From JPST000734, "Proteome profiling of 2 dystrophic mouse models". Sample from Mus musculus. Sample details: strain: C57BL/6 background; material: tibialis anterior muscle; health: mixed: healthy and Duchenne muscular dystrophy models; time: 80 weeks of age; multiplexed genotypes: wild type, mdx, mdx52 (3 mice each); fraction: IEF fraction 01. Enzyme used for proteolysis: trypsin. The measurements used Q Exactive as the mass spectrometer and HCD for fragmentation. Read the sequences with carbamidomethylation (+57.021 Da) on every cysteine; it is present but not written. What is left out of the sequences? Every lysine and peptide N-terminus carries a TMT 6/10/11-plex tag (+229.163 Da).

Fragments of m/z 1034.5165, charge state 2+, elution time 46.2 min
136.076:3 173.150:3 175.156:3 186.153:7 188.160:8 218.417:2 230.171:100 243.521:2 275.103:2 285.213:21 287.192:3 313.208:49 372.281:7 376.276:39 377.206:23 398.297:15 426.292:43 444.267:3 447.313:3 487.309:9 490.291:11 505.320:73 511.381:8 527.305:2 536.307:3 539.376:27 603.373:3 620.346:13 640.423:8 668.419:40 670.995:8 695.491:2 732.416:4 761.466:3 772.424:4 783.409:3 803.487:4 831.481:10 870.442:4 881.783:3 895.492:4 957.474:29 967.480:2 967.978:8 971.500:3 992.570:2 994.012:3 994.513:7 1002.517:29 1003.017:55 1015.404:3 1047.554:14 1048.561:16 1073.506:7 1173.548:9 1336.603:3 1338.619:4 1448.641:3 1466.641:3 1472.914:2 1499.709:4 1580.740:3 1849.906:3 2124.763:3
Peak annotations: immonium Y (136.076), whole tag (230.171), y(1) (376.276), b(1) (377.206), b(2)-CH4SO (426.292), y(2)-H2O (487.309), b(2) (490.291), y(2) (505.320), b(3)-CH4SO (539.376), b(3) (603.373), y(3) (620.346), b(4)-CH4SO (668.419), b(4) (732.416), y(4) (783.409), b(5)-CH4SO (831.481), y(5) (870.442), y(6) (957.474), p-CH4SO²⁺ (1002.517), p-CH4SO²⁺+i (1003.017), b(7)-CH4SO (1047.554), b(7)-CH4SO+i (1048.561), y(8) (1173.548), y(9) (1336.603), y(10)-NH3 (1448.641), b(11)-CH4SO (1499.709)
Leading candidate: M[+15.9949]LLEYTDSSYDEK, confident
PTMs: oxidation on M1
Error: +2.9 ppm
Backbone bonds with an ion: 11 of 12
Protein match: Glutathione S-transferase Mu 1 (Gstm1, P10649)
Species: Mus musculus
Measured neutral mass: 2067.018 Da
Order not shown by the fragments: T6-D7